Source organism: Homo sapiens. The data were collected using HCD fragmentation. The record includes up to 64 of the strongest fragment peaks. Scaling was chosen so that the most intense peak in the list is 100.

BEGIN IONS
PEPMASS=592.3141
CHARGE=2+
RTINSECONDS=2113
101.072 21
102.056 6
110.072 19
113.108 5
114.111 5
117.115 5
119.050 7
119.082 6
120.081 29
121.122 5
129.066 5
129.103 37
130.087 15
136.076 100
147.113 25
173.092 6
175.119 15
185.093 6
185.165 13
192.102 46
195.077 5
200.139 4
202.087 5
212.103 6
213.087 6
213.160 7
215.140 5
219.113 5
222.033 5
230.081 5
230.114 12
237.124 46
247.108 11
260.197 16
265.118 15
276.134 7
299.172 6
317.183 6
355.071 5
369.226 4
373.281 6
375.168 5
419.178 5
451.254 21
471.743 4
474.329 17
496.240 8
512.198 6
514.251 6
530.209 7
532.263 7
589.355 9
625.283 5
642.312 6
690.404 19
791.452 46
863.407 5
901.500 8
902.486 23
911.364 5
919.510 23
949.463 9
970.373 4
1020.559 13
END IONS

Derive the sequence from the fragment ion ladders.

In neutral form, the 2+ precursor at m/z 592.3141 has a mass of 1182.614 Da.

y series, C-terminal end first, starting from the mass of water plus a proton (19.018):
y1 147.113: +128.095 = K
y2 260.197: +113.084 = L/I
y3 373.281: +113.084 = L/I
y4 474.329: +101.048 = T
y5 589.355: +115.026 = D
y6 690.404: +101.049 = T
y7 791.452: +101.048 = T
y8 919.510: +128.058 = Q
y9 1020.559: +101.049 = T
MH+ exceeds the last y ion by 163.06, corresponding to Y

The peptide YTQTTDTLIK is the match, with a theoretical mass of 1182.613 Da. Caveat: nothing in these steps tells L from I.

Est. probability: 99%
Assigned peaks: 101.072 -> imm(Q), 129.103 -> y1-H2O, 130.087 -> y1-NH3, 136.076 -> imm(Y), 147.113 -> y1, 212.103 -> int TQ-H2O, 215.140 -> int TL, 230.114 -> int TQ, 237.124 -> a2, 247.108 -> b2-H2O, 260.197 -> y2, 265.118 -> b2, 373.281 -> y3, 375.168 -> b3-H2O, 419.178 -> int TTDT, 451.254 -> y8-H2O++, 474.329 -> y4, 589.355 -> y5, 690.404 -> y6, 791.452 -> y7, 901.500 -> y8-H2O, 902.486 -> y8-NH3, 919.510 -> y8, 1020.559 -> y9